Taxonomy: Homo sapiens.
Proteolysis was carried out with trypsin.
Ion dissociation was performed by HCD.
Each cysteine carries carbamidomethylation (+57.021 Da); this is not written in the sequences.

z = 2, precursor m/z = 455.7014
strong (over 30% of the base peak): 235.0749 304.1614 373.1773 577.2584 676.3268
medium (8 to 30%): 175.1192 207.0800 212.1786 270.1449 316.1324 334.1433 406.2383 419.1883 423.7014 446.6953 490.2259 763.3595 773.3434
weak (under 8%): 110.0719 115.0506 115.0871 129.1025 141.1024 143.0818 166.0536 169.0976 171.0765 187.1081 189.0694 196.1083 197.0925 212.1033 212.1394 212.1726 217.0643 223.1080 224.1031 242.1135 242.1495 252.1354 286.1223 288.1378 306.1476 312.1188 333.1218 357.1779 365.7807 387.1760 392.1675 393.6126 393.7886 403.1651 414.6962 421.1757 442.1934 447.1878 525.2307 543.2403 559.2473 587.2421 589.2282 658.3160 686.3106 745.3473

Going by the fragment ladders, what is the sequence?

With m/z 455.7014 and charge 2+, the precursor has a neutral mass of 909.388 Da.

y series | from C-terminus | start H2O + H+ (19.018):
y1 175.1192: +156.1014 = R
y2 304.1614: +129.0422 = E
y3 419.1883: +115.0269 = D
y4 490.2259: +71.0376 = A
y5 577.2584: +87.0325 = S
y6 676.3268: +99.0684 = V
y7 763.3595: +87.0327 = S
What is left from the last y ion to MH+: 147.04 = M(+15.99)

b ladder, starting at 1.007 for a proton, read from the N-terminus:
b2 235.0749: +234.0676 = possibly M(+15.99) + S
b3 334.1433: +99.0684 = V
b4 421.1757: +87.0324 = S

Record: peptide M(+15.99)SVSADER, matched; mass 909.386 Da, calculated.

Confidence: 99%
Annotation:
  577.2584 y5
  304.1614 y2
  676.3268 y6
  373.1773 y7-H2O++
  235.0749 b2
  763.3595 y7
  334.1433 b3
  423.7014 precursor-CH4SO++
  490.2259 y4
  207.0800 a2
  419.1883 y3
  446.6953 precursor-H2O++
  175.1192 y1
  316.1324 b3-H2O
  270.1449 b3-CH4SO
  447.1878 precursor-NH3++
  171.0765 b2-CH4SO
  745.3473 y7-H2O
  543.2403 b6-CH4SO
  217.0643 b2-H2O
  403.1651 b4-H2O
  559.2473 y5-H2O
  187.1081 int SV
  589.2282 b6-H2O
  421.1757 b4
  169.0976 int SV-H2O
  357.1779 b4-CH4SO
  306.1476 a3
  658.3160 y6-H2O